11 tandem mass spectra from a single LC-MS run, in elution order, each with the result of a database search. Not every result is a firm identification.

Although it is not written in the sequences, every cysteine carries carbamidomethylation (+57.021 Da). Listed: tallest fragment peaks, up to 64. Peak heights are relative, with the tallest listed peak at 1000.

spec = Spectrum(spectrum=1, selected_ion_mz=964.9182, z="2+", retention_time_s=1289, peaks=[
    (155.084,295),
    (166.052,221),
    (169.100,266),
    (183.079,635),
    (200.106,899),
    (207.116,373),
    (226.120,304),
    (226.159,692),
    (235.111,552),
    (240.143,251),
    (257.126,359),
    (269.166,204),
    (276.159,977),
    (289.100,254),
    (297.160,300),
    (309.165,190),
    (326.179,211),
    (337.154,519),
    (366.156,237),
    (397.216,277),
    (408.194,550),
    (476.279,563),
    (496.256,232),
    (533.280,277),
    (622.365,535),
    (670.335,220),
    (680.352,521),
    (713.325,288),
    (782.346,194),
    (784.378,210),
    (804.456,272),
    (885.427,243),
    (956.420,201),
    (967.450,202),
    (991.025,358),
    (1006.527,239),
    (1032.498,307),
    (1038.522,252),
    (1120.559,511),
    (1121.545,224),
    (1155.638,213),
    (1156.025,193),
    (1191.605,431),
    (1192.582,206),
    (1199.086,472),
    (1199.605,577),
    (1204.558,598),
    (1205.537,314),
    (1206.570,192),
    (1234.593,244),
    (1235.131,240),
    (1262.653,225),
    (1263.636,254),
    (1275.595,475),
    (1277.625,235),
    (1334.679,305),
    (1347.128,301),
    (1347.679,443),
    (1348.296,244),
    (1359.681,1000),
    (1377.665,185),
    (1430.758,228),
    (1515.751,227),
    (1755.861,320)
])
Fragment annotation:
y6: 533.28
y7 +H: 670.34
y8 +N: 784.38
y9 +T: 885.43
y10 +F: 1032.50
y12 +GD: 1204.56
y13 +A: 1275.60
y15++ +CQ: 782.35
b2 +SF: 235.11
b3 +M: 366.16
a2: 207.12
Likeliest peptide: SFMCQAGDFTNHNGTGGK, probability 90%
Molecular formula: C79H117N25O28S2; Error: +14.4 ppm; Explained intensity: 16%; Protein's organism: Homo sapiens; Observed mass: 1927.822 Da; Peptide ends: one end was not made by the enzyme; Stretches of unproven order: S1-F2, C4-Q5, G7-D8, N13-K18

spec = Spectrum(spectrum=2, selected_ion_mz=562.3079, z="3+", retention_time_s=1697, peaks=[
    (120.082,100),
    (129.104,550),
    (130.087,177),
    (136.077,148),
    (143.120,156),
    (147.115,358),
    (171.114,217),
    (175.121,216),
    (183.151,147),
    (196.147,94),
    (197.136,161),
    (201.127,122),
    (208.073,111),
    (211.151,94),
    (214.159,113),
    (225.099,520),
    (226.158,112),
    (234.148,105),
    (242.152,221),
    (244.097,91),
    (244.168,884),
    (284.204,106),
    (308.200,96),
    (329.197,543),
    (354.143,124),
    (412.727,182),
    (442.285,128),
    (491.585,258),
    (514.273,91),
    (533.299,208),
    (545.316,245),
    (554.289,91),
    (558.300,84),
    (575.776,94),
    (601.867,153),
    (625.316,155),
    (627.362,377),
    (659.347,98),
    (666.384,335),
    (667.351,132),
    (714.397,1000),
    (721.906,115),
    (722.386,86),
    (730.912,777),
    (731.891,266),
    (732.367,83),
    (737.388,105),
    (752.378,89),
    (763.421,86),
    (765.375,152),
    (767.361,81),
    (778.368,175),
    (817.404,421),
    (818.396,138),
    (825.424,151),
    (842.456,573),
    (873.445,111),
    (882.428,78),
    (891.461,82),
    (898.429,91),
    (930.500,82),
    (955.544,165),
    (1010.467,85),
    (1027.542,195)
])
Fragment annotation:
y1 +R: 175.12
y10++: 545.32
y11++ +I: 601.87
y12++ +E: 666.38
y13++ +E: 730.91
b2 +SH: 225.10
b3 +E: 354.14
y13-H2O++: 721.91
y13-NH3++: 722.39
Likeliest peptide: SHEEIAMATVTALRR, probability 80%
Observed mass: 1683.902 Da

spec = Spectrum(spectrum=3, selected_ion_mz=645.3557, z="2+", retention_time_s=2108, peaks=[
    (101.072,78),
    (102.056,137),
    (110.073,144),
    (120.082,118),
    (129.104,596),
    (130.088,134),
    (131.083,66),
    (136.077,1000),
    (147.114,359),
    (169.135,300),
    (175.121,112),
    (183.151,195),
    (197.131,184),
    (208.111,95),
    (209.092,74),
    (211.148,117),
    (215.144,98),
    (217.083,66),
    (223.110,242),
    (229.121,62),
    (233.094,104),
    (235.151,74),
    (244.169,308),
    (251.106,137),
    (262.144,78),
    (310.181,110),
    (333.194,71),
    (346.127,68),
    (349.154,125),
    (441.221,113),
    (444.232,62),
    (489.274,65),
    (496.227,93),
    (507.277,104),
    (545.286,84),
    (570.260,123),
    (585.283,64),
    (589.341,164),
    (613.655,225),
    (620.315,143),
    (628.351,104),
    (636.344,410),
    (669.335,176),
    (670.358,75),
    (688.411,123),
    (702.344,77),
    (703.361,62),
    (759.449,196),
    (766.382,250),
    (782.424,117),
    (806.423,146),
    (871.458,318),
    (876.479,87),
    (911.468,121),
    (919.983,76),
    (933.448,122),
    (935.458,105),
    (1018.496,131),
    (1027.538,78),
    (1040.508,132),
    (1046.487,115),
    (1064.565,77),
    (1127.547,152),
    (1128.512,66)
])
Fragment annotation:
y1 +K: 147.11
y6: 589.34
y7 +V: 688.41
y8 +A: 759.45
y1-H2O: 129.10
y1-NH3: 130.09
b2-H2O: 208.11
a1: 101.07
imm(F): 120.08
Likeliest peptide: QPASFAVSLNGAK, probability 90%
Molecular formula: C57H92N16O18; Error: +15.0 ppm; Explained intensity: 19%; Protein's organism: Homo sapiens; Observed mass: 1288.697 Da; Peptide ends: one end was not made by the enzyme; Stretches of unproven order: Q1-F5, S8-A12

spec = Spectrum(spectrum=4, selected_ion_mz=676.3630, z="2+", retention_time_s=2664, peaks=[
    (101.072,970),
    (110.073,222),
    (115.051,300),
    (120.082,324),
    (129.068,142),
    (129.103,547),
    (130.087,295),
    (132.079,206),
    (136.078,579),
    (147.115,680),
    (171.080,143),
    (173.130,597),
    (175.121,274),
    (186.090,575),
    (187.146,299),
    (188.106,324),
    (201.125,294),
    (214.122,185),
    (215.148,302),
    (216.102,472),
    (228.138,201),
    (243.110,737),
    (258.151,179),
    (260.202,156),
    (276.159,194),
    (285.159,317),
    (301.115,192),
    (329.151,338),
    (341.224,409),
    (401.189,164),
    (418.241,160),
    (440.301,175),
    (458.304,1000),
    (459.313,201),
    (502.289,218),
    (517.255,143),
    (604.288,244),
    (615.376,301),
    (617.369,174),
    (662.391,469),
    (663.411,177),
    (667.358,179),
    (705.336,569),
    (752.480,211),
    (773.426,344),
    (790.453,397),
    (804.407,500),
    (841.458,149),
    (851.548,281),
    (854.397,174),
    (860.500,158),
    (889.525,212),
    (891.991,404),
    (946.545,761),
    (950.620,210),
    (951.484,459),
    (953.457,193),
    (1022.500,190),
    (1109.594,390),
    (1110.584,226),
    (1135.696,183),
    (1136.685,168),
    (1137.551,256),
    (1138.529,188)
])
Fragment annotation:
y1 +K: 147.12
y2 +I: 260.20
y4 +PT: 458.30
y6 +GF: 662.39
y7 +Q: 790.45
y8 +V: 889.53
y9 +G: 946.55
y10 +Y: 1109.59
b2 +GG: 115.05
b3 +Q: 243.11
y1-H2O: 129.10
y1-NH3: 130.09
y7-NH3: 773.43
precursor-H2O++: 667.36
GVQ internal: 285.16
imm(Q): 101.07
imm(F): 120.08
imm(Y): 136.08
Likeliest peptide: GGQYGVQGFPTIK, probability 99%
Molecular formula: C62H94N16O18; Error: +13.5 ppm; Explained intensity: 42%; Protein's organism: Homo sapiens; Observed mass: 1350.711 Da; Peptide ends: one end was not made by the enzyme; Stretches of unproven order: G8-F9, P10-T11

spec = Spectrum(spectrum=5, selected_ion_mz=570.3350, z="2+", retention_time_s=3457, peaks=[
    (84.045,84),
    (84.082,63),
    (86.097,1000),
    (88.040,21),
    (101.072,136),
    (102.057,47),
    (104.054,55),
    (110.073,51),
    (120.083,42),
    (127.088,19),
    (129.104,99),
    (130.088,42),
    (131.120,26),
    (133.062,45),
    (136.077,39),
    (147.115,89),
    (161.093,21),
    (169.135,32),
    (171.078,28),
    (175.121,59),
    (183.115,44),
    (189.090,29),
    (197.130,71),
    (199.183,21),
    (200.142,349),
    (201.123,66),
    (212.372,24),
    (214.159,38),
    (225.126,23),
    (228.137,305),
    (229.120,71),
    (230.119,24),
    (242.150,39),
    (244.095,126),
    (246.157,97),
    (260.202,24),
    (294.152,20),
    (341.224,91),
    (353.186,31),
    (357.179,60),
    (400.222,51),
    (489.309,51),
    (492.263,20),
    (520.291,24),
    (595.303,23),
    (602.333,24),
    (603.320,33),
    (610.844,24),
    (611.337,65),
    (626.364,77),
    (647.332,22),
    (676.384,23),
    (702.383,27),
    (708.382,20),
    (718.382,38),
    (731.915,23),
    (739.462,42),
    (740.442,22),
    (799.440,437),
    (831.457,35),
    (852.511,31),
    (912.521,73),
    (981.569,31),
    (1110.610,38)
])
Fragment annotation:
y1 +R: 175.12
y2 +A: 246.16
y5 +IED: 603.32
y6 +V: 702.38
y7 +P: 799.44
y7++: 400.22
y8 +I: 912.52
b2 +NI: 228.14
b3 +I: 341.22
a2: 200.14
PV-CO internal: 169.14
PV internal: 197.13
imm(E-H2O): 84.05
imm(L/I): 86.10
imm(D): 88.04
imm(E): 102.06
Likeliest peptide: NIIPVIEDAR, probability 90%; alternatively NIIPVLEDAR, probability 10%
Molecular formula: C50H86N14O16; Error: +18.3 ppm; Explained intensity: 58%; Observed mass: 1138.655 Da; Stretches of unproven order: N1-I2, I6-D8

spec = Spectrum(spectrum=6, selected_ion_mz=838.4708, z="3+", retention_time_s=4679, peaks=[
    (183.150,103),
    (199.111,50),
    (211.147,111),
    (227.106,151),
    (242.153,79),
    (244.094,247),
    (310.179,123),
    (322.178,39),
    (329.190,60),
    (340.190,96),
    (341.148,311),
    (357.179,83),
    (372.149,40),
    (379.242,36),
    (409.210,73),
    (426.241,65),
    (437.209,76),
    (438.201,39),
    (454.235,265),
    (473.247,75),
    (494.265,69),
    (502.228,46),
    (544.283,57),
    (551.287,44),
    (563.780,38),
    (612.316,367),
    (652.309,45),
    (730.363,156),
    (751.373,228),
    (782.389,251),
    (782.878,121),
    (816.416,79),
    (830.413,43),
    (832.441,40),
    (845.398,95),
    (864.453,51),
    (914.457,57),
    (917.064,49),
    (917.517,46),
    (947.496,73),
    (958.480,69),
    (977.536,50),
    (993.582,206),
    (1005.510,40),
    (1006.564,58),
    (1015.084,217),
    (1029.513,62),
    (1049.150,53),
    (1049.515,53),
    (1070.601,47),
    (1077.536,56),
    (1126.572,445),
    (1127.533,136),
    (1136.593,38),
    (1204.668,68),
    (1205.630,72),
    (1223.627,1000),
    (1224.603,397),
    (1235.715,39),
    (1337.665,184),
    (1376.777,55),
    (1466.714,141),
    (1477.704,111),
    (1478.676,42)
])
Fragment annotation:
y7: 751.37
y8 +L: 864.45
y9 +L: 977.54
y19++: 1015.08
b3 +GGE: 244.09
b4 +I: 357.18
y19-NH3++: 1006.56
y20-NH3++: 1070.60
Likeliest peptide: GGEIQPVSVKVGDK[+43.0058]VLLPEYGGTK, probability 20%; alternatively GGEIQPVSVK[+43.0058]VGDKVLLPEYGGTK, probability 20%
Observed mass: 2512.391 Da

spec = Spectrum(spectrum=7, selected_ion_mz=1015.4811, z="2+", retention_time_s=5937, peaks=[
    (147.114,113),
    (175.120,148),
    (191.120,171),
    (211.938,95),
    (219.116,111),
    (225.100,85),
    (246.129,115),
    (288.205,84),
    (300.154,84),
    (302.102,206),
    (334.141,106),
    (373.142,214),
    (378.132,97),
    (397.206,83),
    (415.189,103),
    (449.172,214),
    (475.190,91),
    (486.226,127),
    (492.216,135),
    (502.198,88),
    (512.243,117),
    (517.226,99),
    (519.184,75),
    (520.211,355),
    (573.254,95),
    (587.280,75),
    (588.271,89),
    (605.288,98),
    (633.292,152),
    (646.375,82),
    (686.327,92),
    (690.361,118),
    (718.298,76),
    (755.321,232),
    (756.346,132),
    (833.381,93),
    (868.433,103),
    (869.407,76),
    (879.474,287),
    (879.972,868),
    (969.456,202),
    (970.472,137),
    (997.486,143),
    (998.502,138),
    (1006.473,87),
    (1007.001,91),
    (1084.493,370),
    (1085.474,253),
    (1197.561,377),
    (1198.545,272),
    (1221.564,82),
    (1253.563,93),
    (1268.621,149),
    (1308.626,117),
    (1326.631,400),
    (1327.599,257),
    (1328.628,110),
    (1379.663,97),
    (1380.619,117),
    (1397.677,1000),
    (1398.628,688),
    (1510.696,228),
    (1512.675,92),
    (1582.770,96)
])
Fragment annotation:
y1 +K: 147.11
y3 +SY: 397.21
y4 +D: 512.24
y6 +NE: 755.32
y8 +TL: 969.46
y9 +D: 1084.49
y10 +L: 1197.56
y11 +E: 1326.63
y12 +A: 1397.68
b2 +AF: 219.12
b3 +D: 334.14
b4 +D: 449.17
b5 +A: 520.21
b6 +I: 633.29
b8 +AE: 833.38
y11-H2O: 1308.63
y12-H2O: 1379.66
y12-NH3: 1380.62
b5-H2O: 502.20
b7-H2O: 686.33
a2: 191.12
a5: 492.22
precursor-H2O++: 1006.47
DDA internal: 302.10
FDD internal: 378.13
DDAI internal: 415.19
Likeliest peptide: AFDDAIAELDTLNEDSYK, probability 99%
Molecular formula: C88H132N20O35; Error: +15.4 ppm; Explained intensity: 46%; Observed mass: 2028.948 Da; Peptide ends: one end was not made by the enzyme; Stretches of unproven order: A1-F2, T11-L12, N13-E14, S16-Y17

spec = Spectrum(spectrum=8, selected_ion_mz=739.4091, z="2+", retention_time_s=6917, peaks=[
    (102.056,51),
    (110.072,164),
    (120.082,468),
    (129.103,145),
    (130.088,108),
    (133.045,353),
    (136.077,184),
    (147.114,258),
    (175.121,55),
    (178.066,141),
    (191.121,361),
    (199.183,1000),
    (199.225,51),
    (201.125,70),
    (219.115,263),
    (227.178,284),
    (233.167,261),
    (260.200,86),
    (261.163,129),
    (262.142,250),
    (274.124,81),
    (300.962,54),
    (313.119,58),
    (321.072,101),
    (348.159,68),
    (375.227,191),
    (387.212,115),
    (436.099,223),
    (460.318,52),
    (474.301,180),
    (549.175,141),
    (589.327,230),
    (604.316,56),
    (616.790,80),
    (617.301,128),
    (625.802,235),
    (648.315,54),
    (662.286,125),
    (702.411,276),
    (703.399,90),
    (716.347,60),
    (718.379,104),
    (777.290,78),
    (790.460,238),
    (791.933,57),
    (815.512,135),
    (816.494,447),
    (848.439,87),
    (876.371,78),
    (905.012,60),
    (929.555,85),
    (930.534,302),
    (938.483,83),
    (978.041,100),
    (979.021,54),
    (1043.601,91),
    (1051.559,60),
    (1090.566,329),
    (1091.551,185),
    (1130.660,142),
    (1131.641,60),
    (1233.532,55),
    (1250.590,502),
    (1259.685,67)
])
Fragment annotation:
y1 +K: 147.11
y2 +L: 260.20
y4 +SI: 460.32
y8: 816.49
y9 +I: 929.56
y10 +N: 1043.60
y11 +S: 1130.66
y12 +E: 1259.69
b2 +AF: 219.12
b3 +E: 348.16
y1-H2O: 129.10
y1-NH3: 130.09
a2: 191.12
imm(E): 102.06
imm(F): 120.08
Likeliest peptide: AFESNIGDLASILK, probability 99%
Molecular formula: C66H108N16O22; Error: +14.4 ppm; Explained intensity: 25%; Protein's organism: Homo sapiens; Observed mass: 1476.804 Da; Peptide ends: one end was not made by the enzyme; Stretches of unproven order: A1-F2, G7-A10, S11-I12

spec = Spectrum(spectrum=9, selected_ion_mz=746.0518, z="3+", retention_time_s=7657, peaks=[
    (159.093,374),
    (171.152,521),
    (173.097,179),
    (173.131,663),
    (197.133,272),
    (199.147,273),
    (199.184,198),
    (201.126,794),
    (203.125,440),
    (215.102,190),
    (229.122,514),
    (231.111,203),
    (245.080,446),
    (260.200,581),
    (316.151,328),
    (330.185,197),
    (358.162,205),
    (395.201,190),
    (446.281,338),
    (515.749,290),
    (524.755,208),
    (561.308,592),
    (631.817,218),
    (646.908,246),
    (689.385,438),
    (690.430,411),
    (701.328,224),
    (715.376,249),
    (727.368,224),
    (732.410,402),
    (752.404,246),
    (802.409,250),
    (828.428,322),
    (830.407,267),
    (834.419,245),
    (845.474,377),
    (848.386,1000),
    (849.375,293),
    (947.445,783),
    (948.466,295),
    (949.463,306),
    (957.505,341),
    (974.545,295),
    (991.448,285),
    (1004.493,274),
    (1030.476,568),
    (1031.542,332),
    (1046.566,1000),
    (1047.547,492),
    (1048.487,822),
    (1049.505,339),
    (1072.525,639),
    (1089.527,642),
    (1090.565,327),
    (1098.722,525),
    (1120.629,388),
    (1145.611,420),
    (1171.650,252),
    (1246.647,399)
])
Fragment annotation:
y2 +IK: 260.20
y3 +W: 446.28
y4 +D: 561.31
y5 +K[+43.0058]: 732.41
y6 +L: 845.47
y7 +E: 974.55
y17++: 1004.49
b2 +ID: 229.12
b7: 701.33
b8 +F: 848.39
b9 +V: 947.45
b10 +T: 1048.49
b10++: 524.76
y5-NH3: 715.38
y7-NH3: 957.51
y8-NH3: 1072.53
b10-H2O: 1030.48
b10-H2O++: 515.75
a2: 201.13
DE internal: 245.08
TVD internal: 316.15
DEL internal: 358.16
imm(W): 159.09
Likeliest peptide: IDGDKDGFVTVDELK[+43.0058]DWIK, probability 90%
Molecular formula: C100H154N24O34; Error: +12.4 ppm; Explained intensity: 46%; Protein's organism: Homo sapiens; Observed mass: 2235.134 Da; Stretches of unproven order: I1-D2, G3-G7, V11-D12, I18-K19

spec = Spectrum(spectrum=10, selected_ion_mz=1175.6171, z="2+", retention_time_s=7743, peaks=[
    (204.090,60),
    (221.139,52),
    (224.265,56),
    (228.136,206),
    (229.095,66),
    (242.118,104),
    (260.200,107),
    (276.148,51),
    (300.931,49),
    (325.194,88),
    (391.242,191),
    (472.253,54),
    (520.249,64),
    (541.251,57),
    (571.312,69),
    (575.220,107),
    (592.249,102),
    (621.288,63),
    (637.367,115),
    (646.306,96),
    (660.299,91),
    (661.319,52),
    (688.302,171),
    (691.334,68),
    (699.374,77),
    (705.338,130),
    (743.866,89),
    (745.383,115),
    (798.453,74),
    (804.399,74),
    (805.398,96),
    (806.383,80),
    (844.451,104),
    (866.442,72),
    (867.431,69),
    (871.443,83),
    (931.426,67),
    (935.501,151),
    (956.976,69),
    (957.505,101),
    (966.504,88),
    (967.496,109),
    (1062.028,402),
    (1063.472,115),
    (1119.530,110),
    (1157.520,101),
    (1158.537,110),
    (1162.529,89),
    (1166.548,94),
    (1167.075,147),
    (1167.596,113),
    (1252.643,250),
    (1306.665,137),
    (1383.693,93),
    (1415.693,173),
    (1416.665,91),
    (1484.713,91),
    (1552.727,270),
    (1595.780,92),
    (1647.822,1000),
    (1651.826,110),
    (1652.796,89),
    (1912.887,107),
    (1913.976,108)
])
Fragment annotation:
y2 +LK: 260.20
y3 +M: 391.24
y5 +FV: 637.37
y7 +ND: 866.44
y8 +T: 967.50
y11 +GEV: 1252.64
y12 +Y: 1415.69
y13 +H: 1552.73
y14 +V: 1651.83
y17++ +GGF: 956.98
y19++ +PL: 1062.03
b2 +IN: 228.14
b7: 699.37
b8 +V: 798.45
b9 +H: 935.50
b13: 1383.69
precursor-NH3++: 1167.08
Likeliest peptide: INPLGGFVHYGEVTNDFVMLK, probability 99%
Molecular formula: C109H164N26O30S; Error: +15.7 ppm; Explained intensity: 34%; Protein's organism: Homo sapiens; Observed mass: 2349.220 Da; Peptide ends: one end was not made by the enzyme; Stretches of unproven order: I1-N2, P3-L4, G5-F7, G11-V13, N15-D16, F17-V18, L20-K21

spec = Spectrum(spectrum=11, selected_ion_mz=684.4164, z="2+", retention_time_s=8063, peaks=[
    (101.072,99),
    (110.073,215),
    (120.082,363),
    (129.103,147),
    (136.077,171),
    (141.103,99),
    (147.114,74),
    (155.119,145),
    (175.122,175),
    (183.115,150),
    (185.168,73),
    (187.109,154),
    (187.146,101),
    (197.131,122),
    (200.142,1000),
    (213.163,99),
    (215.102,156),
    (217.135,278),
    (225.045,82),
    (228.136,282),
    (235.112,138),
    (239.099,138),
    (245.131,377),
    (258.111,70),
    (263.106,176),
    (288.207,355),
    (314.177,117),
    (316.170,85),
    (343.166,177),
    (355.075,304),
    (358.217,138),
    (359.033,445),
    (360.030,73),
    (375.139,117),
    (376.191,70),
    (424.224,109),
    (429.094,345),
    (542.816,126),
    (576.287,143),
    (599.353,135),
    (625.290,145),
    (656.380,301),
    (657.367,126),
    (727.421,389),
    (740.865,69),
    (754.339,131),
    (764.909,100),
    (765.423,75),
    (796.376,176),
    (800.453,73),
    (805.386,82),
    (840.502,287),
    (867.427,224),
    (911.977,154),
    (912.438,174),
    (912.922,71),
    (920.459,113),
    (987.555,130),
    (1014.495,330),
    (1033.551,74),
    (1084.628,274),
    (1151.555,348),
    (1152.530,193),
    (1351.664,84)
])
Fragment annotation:
y1 +R: 175.12
y2 +I: 288.21
y5 +PVD: 599.35
y6 +G: 656.38
y7 +A: 727.42
y8 +I: 840.50
y10 +PF: 1084.63
y10++: 542.82
LPF internal: 358.22
imm(F): 120.08
Likeliest peptide: LGLPFIAGPVDIR, probability 99%
Molecular formula: C65H106N16O16; Error: +15.3 ppm; Explained intensity: 22%; Protein's organism: Homo sapiens; Observed mass: 1366.818 Da; Peptide ends: one end was not made by the enzyme; Stretches of unproven order: L1-L3, P4-F5, P9-D11

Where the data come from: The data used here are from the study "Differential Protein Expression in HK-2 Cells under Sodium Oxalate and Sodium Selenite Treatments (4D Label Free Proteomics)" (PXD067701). The sample was taken from Homo sapiens. Experimental condition: strain: HK-2; material: cells. Digestion: trypsin. Fragment spectra were generated by HCD and measured on Q Exactive.